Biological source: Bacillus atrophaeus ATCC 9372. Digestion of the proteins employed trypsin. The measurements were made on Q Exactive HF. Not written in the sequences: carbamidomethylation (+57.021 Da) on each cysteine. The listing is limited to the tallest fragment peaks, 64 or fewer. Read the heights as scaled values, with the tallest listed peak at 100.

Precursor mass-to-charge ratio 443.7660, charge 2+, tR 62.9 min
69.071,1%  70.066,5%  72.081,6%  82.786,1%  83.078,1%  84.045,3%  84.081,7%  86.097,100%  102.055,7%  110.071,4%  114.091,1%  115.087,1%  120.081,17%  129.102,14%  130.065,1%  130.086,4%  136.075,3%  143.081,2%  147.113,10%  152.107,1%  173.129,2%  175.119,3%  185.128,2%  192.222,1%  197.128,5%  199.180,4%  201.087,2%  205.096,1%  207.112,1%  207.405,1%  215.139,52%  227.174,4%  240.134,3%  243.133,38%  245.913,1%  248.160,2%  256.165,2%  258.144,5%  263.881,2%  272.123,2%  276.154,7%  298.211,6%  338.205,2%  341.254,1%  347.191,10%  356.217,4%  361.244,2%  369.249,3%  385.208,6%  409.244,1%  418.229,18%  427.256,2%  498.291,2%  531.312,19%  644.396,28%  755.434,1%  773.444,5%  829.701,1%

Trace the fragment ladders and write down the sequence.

Neutral precursor mass: 885.517 Da, from m/z 443.7660 at charge 2+.

In the y series, reading runs from the C-terminus and begins at water plus a proton (19.018):
y1 147.113: +128.095 = K
y2 276.154: +129.041 = E
y3 347.191: +71.037 = A
y4 418.229: +71.038 = A
y5 531.312: +113.083 = L/I
y6 644.396: +113.084 = L/I
y7 773.444: +129.048 = E
Remaining mass between the last y ion and MH+: 113.08 = L/I

b-ion ladder, read starting at the N-terminus, from a single proton (1.007):
b2 243.133: +242.126 = a gap that fits E + L/I, or K + N (order open)
b3 356.217: +113.084 = L/I

Peptide: LEILAAEK | calculated mass: 885.517 Da. The masses do not tell L from I, so that choice is not read from the ladders.

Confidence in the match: 99%
Peak labels: imm. L/I at 86.097, a2 at 215.139, b2 at 243.133, y6 at 644.396, y5 at 531.312, y4 at 418.229, y1-H2O at 129.102, y1 at 147.113, y3 at 347.191, imm. K-NH3 at 84.081, imm. E at 102.055, y2 at 276.154, internal LAAE at 385.208, internal ILA at 298.211, y2-H2O at 258.144, y7 at 773.444, internal IL-CO at 199.180, y1-NH3 at 130.086, internal IL at 227.174, b3 at 356.217, internal ILAA at 369.249, imm. E-H2O at 84.045, internal LA at 185.128, internal LAA at 256.165, internal AE at 201.087, internal AA at 143.081, internal AAE at 272.123, b3-H2O at 338.205, internal EILA at 427.256, y7-H2O at 755.434, internal AA-CO at 115.087